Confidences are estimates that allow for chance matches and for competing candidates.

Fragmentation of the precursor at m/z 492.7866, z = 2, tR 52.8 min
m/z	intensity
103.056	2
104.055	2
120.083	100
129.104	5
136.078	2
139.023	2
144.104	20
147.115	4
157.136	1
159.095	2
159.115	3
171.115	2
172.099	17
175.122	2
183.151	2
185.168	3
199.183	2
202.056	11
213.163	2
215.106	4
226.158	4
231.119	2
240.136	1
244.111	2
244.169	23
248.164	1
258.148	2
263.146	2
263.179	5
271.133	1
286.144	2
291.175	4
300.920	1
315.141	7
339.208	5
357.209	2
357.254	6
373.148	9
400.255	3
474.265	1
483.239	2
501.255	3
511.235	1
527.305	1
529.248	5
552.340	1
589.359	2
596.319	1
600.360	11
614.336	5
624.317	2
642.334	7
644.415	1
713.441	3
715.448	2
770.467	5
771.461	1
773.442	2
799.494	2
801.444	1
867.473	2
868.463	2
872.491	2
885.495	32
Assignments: 129.104 y1-H2O, 147.115 y1, 159.095 imm. W, 215.106 b2, 226.158 y2-H2O, 244.169 y2, 286.144 int(N[Deamidated]GL), 357.254 y3, 600.360 y5, 713.441 y6, 770.467 y7, 868.463 y8-NH3, 885.495 y8
Best hit: VN[Deamidated]GLGWLPK 0.99
PTMs: deamidation on N2
Formula: C47H73N11O12
Mass error: +14.8 ppm
Share of listed intensity explained: 28%
Backbone bonds with an ion: 7 of 8
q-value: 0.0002
Measured neutral mass: 983.559 Da
Residues the ladder does not order: G5-W6

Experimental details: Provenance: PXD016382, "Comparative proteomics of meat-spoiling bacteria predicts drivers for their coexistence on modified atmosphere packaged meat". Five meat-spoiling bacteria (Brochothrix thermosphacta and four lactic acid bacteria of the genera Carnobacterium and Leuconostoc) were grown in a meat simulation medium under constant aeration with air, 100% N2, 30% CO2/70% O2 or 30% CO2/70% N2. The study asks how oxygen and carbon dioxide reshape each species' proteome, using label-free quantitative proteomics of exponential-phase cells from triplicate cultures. Sample conditions: material: bacterial cells; medium: meat simulation medium; time: exponential growth phase. Enzyme: trypsin. Precursors were fragmented using HCD; instrument: Q Exactive HF-X.